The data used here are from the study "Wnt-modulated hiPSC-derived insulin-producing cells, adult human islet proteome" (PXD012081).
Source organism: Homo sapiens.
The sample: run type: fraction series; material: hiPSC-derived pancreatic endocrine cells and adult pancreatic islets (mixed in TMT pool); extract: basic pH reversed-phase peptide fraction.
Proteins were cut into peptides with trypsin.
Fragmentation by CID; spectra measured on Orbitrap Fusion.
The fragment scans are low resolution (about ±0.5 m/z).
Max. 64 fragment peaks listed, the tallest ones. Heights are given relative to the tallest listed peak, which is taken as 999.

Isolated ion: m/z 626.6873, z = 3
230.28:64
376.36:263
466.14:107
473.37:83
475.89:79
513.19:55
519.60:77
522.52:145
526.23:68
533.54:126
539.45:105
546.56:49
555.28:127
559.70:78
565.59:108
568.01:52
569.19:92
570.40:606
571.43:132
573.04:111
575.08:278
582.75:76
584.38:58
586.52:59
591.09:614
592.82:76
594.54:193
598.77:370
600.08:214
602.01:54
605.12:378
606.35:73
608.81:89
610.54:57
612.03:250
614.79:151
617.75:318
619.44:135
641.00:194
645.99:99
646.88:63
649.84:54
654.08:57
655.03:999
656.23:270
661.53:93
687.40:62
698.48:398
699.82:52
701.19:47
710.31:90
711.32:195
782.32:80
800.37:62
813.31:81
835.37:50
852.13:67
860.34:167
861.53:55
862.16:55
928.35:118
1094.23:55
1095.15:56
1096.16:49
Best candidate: [TMT6plex]-ELSLQQHDGAPPK[TMT6plex] (99%)
Modified residues: a TMT 6/10/11-plex tag on the N-terminus and a TMT 6/10/11-plex tag on K13 | Formula: C77[13C]8H138N20[15N]2O25 | Calculated mass: 1877.0413 Da | Mass error: -0.6 ppm | Share of listed intensity explained: 40% | Backbone bonds with an ion: 8 of 12 | From protein: Tetratricopeptide repeat protein 28 (TTC28, Q96AY4) | Protein's organism: Homo sapiens
Peak labels: y1 (376.36); y2 (473.37); y7++ (475.89); b7++ (533.54); y3 (570.40); y3 iso1 (571.43); b8++ (591.09); b9++ (619.44); b10-H2O++ (645.99); b10++ (655.03); y5 (698.48); b5 (800.37); y6 (813.31); b6 (928.35)